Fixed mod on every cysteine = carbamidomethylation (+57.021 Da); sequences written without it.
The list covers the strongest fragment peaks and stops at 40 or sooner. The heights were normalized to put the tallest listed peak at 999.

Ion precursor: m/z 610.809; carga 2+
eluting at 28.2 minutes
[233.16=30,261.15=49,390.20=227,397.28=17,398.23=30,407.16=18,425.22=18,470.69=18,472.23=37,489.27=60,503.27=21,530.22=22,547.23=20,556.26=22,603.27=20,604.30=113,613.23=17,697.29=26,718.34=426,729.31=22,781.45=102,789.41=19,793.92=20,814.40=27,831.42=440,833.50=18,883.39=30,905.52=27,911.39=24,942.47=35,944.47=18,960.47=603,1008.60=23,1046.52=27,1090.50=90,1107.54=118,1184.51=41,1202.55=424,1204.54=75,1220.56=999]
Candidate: LFEINDSINR
How sure: secure, 99%
Could also be: none
Mods: none
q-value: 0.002
Source protein: ADP-ribosylation factor-binding protein GGA1 (PDIGIT_LOCUS12035, A0A9W4XNX4)
Precursor neutral mass: 1219.603 Da
Order not fixed by the main ion series: S7-N9
Marked peaks: 960.47 -> y8, 831.42 -> y7, 718.34 -> y6, 390.20 -> b3, 1107.54 -> y9, 604.30 -> y5, 1090.50 -> y9-NH3, 489.27 -> y4, 261.15 -> b2, 472.23 -> y8-NH3^2, 942.47 -> y8-H2O, 233.16 -> a2, 1046.52 -> b9, 814.40 -> y7-NH3

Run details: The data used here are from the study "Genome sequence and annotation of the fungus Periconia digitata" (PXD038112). Species of origin: Periconia digitata. Conditions of this sample: strain: Y3 (CNCM I-4278); material: mycelium. Protease used: trypsin. Instrument used: timsTOF Pro.